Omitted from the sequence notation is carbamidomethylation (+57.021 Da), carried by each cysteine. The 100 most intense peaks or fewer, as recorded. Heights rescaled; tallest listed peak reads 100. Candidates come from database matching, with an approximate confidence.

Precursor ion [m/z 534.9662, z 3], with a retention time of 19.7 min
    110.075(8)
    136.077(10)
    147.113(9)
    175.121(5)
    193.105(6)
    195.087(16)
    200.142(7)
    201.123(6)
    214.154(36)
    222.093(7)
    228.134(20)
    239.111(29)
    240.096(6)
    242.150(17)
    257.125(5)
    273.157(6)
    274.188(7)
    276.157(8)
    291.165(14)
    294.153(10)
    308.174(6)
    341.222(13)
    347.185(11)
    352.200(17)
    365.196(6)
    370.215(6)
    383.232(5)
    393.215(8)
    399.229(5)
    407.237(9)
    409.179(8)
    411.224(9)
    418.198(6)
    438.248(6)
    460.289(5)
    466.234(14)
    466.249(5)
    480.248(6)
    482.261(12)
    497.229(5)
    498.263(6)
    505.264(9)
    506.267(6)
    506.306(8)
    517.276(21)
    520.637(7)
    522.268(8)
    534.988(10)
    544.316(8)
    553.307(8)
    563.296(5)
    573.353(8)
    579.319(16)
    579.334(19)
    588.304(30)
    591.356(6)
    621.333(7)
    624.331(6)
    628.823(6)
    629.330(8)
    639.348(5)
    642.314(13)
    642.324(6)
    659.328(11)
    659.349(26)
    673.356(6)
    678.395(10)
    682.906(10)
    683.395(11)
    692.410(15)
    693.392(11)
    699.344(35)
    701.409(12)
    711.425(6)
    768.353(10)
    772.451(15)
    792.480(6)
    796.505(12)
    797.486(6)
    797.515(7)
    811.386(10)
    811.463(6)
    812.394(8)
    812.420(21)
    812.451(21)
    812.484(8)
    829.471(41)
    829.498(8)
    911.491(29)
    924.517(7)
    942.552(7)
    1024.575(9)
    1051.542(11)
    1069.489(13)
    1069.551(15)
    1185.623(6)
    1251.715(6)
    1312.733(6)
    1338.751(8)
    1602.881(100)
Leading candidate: THINLIVIGHVDSGK
Confidence: 0.99
Mods: none | Elemental formula: C71H119N21O21 | Calculated monoisotopic mass: 1601.8889 Da | Precursor error: -7.6 ppm | Matched intensity: 25% | Bonds covered: 11 of 14 | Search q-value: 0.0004
Assigned peaks: y1 (147.113), y4-NH3²⁺ (195.087), b2 (239.111), y3-H2O (273.157), y3 (291.165), GHV internal (294.153), b3 (352.200), VIGH internal (407.237), a4 (438.248), b4 (466.234), y5 (505.264), y5 isotope (506.267), b5 (579.319), y6 (642.324), y13²⁺ (682.906), b6 (692.410), y7 (699.344), y8 (812.420), y9 (911.491), y10 (1024.575), y12 (1251.715), b12 (1312.733)

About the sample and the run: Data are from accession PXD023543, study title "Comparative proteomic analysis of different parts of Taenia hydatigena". The analysed material came from Taenia hydatigena. Protease used: trypsin. Instrument | TripleTOF 5600.